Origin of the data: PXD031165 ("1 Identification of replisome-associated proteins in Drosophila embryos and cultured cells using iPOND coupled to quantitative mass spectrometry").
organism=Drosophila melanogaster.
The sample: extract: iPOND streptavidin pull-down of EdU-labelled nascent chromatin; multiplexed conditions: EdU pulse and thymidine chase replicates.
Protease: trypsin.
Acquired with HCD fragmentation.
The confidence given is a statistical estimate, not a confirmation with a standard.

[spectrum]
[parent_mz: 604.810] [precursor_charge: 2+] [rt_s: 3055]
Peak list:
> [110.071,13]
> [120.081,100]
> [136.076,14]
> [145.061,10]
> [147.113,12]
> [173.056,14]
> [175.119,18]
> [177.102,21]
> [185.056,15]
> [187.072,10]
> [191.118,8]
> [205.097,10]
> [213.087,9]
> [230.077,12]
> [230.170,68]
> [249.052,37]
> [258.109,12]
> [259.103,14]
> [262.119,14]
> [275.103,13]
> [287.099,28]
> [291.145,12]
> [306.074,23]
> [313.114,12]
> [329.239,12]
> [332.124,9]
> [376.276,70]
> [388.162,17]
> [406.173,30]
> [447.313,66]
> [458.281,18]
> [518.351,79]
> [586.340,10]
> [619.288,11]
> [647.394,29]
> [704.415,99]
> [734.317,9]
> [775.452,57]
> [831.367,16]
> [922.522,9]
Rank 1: DGGGFAGEAAK[TMT6plex]
How sure: 99%
Calculated monoisotopic mass: 1207.6036 Da | Intensity explained: 70% | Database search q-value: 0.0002 | Source protein: GH02075p (Tspo, Q9VPR1) | Position in protein: 75-85 | Protein's organism: Drosophila melanogaster | Precursor neutral mass: 1207.605 Da | Residues whose order the peaks leave open: D1-G2
Annotation:
mz,ion
120.081,immonium F
145.061,a2
173.056,b2
177.102,internal GF-CO
187.072,internal GE
205.097,internal GF
230.077,b3
230.170,whole tag
258.109,internal AGE
259.103,a4
262.119,internal GGF
287.099,b4
376.276,y1
447.313,y2
518.351,y3
647.394,y4
704.415,y5
775.452,y6
922.522,y7